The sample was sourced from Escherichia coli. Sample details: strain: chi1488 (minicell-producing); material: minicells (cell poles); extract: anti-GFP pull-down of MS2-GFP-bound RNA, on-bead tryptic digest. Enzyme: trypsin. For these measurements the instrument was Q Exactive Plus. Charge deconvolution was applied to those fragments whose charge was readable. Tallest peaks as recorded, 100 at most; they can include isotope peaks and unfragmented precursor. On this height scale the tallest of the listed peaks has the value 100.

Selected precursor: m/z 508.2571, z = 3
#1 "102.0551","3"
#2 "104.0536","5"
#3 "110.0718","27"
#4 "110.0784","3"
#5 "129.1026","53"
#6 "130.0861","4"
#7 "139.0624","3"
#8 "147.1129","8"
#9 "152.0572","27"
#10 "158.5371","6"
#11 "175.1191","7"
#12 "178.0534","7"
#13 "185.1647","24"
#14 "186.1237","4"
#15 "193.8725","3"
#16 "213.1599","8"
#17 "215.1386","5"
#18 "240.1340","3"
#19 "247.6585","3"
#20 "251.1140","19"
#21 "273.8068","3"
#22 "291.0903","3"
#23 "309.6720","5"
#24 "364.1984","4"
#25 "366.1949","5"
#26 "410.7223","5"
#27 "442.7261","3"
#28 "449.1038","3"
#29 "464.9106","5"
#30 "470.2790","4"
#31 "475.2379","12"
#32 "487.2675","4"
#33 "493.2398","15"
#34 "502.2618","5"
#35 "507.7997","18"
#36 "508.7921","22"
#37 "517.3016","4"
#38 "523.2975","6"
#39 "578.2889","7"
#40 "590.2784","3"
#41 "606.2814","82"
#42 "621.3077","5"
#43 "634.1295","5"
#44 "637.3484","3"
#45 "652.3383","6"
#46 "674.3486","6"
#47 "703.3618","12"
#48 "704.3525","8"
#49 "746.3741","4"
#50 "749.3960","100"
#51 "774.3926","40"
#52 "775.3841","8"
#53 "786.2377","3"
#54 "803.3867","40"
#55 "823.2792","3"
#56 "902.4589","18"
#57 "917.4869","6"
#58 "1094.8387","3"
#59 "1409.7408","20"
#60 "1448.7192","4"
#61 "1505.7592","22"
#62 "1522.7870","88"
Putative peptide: RNFGMPAPEGYRK
How sure: 0.99
Elemental formula: C67H103N21O18S | Monoisotopic mass: 1521.7511 Da | Matched intensity: 36% | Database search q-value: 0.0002 | Protein: Acetyl-coenzyme A carboxylase carboxyl transferase subunit alpha (accA, P0ABD6) | Residues: 130-142 | Neutral mass: 1521.749 Da
Peak annotations: 102.0551 is immonium E | 104.0536 is immonium M | 129.1026 is y1-18 | 130.0861 is y1-17 | 147.1129 is y1 | 366.1949 is y6-18^2 | 410.7223 is y7^2 | 475.2379 is b4 | 502.2618 is precursor-18^3 | 523.2975 is y4 | 578.2889 is a5 | 606.2814 is b5 | 652.3383 is y5 | 749.3960 is y6 | 917.4869 is y8